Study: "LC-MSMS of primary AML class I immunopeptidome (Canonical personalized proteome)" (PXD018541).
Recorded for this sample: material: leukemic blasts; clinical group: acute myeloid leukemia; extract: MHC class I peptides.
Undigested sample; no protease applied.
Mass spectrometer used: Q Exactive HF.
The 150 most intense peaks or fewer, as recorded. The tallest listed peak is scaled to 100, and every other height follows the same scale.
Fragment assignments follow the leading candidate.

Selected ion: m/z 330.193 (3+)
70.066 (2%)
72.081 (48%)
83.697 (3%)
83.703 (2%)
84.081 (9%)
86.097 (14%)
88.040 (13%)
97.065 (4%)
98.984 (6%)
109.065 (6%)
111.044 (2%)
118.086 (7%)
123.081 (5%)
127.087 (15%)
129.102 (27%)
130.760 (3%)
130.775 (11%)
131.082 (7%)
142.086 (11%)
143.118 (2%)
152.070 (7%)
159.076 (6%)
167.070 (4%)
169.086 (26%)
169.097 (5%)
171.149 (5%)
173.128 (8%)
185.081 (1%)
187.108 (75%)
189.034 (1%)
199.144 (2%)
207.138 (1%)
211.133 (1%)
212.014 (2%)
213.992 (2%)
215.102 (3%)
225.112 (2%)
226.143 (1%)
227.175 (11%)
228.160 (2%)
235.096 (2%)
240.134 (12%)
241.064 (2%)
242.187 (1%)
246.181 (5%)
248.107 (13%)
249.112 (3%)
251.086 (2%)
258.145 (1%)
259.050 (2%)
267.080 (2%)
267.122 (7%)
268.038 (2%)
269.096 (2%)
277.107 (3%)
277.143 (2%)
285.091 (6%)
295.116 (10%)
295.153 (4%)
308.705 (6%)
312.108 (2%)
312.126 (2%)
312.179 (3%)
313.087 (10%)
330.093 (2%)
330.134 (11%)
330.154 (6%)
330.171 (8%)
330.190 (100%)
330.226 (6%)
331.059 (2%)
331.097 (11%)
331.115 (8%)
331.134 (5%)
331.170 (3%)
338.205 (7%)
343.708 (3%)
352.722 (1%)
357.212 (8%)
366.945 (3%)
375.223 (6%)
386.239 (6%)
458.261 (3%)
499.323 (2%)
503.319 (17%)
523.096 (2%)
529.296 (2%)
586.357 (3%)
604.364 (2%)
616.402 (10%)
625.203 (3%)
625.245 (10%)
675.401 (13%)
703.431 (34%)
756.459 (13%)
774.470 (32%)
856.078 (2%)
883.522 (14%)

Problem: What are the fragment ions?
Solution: {"72.081": "imm(V)", "84.081": "imm(K-NH3)", "86.097": "imm(L/I)", "88.040": "a1", "118.086": "y1", "131.082": "AS-CO internal", "159.076": "AS internal", "187.108": "a2", "215.102": "b2", "242.187": "IK internal", "246.181": "y2", "258.145": "a3", "308.705": "y5 2+", "343.708": "y6-NH3 2+", "357.212": "y3-H2O", "375.223": "y3", "386.239": "KEK internal", "458.261": "SIKE internal", "499.323": "IKEK internal", "503.319": "y4", "616.402": "y5", "703.431": "y6", "756.459": "y7-H2O", "774.470": "y7"}

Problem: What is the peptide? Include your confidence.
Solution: DVASIKEKV (confidence 0.99)